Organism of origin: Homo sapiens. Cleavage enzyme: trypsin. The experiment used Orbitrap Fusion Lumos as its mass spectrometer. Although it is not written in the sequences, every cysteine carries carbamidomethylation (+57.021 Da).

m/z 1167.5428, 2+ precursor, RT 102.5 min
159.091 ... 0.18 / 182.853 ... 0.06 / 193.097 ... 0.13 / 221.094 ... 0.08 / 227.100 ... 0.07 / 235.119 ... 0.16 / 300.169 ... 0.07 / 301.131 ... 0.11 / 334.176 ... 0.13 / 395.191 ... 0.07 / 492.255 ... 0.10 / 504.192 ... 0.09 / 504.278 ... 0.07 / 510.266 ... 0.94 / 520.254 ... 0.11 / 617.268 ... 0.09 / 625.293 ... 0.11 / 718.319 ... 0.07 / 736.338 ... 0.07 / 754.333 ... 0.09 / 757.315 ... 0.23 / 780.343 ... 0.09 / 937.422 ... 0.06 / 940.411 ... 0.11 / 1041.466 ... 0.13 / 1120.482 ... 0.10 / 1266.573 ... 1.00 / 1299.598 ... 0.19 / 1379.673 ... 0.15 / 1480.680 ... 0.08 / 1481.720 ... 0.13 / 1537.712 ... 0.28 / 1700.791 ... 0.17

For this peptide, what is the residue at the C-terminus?
Lysine [K].

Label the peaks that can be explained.
y4 (510.266), y5 (625.293), y6 (754.333), y7 (940.411), y8 (1041.466), y10 (1266.573), y11 (1379.673), y12 (1480.680), y13 (1537.712), y14 (1700.791), b2 (221.094), b3 (334.176), b4 (520.254), y4-H2O (492.255), y6-H2O (736.338), b5-NH3 (617.268), b6-NH3 (780.343), b8-H2O (937.422), a2 (193.097), int PH (235.119), int IW (300.169), int WN (301.131), int PQTWED (757.315), immonium W (159.091)

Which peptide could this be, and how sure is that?
GYIWNYGTLPQTWEDPHEK (prob. 99%)

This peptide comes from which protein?
Inorganic pyrophosphatase 2, mitochondrial (PPA2, Q9H2U2), residues 137 to 155.

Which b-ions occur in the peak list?
b2, b3 and b4.